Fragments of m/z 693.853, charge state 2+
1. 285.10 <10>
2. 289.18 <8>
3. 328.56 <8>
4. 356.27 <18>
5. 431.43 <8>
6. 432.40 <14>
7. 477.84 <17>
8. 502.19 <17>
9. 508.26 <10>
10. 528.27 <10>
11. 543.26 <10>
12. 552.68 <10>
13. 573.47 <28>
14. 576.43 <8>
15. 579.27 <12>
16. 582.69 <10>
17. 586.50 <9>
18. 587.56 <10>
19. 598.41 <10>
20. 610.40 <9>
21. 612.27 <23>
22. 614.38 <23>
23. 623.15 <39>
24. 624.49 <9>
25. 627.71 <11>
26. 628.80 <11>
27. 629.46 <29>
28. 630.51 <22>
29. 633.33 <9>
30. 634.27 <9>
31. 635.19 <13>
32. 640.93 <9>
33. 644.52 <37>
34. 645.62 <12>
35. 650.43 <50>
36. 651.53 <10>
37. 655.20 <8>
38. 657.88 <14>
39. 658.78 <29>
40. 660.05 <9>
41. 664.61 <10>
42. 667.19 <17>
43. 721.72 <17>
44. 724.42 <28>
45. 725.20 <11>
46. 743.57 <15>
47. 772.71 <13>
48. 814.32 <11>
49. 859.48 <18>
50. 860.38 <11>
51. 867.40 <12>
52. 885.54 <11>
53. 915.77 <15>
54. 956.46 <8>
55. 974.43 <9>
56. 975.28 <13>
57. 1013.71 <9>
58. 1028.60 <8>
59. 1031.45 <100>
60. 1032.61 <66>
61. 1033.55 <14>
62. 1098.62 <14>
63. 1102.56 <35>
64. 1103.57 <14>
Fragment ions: 289.18 [y3+ +AAK] | 431.43 [y5+ +AA] | 502.19 [y6+ +A] | 573.47 [y7+ +A] | 644.52 [y8+ +A] | 859.48 [y10+ +SQ] | 974.43 [y11+ +D] | 1031.45 [y12+ +G] | 1102.56 [y13+ +A] | 587.56 [y14++ +A] | 623.15 [y15++ +A] | 285.10 [b4+] | 356.27 [b5+ +A] | 528.27 [b7+ +GD] | 743.57 [b9+ +SQ] | 814.32 [b10+ +A] | 885.54 [b11+ +A] | 956.46 [b12+ +A] | 1098.62 [b14+ +AA] | 867.40 [b11-H2O+] | 645.62 [y8+ M+1] | 860.38 [y10+ M+1] | 1032.61 [y12+ M+1] | 1103.57 [y13+ M+1]
Likeliest peptide: AAAAAGDSQAAAAAAAK
How sure: confident
Matched intensity: 48%; Measured neutral mass: 1385.691 Da; Residues whose order the peaks leave open: S8-Q9, A15-K17

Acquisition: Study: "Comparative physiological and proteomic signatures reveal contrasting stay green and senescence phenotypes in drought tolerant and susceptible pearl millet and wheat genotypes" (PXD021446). Species listed for the study: Triticum aestivum and [Pennisetum] glaucum subsp. monodii. Sample conditions: extract: total protein, SDS-PAGE pre-fractionated, in-gel tryptic digest. Proteins were subjected to digestion with trypsin. Acquired on LTQ Orbitrap Elite with CID. Expect fragment mass errors of up to 0.5 m/z.